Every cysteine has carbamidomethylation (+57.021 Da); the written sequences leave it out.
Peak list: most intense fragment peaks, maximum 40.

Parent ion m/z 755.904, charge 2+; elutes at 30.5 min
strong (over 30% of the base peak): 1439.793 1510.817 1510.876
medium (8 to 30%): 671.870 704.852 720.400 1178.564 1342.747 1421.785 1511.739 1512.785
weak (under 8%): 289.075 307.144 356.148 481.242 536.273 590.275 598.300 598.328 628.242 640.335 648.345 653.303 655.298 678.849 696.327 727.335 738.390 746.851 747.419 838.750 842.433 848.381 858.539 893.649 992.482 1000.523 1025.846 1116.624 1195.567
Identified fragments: 671.870 -> y11++ | 858.539 -> y7 | 1116.624 -> y9
Candidate: APPEEEEIVELKK (tentative, 60%); or EQRIKEEQSHVK (speculative, 10%)
Another sequence also explains some of the peaks.
Observed mass: 1509.793 Da

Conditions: Taxon: Arabidopsis thaliana. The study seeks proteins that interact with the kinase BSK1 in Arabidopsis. The proteins had been digested by trypsin. MS/MS on timsTOF Pro, fragmentation by CID.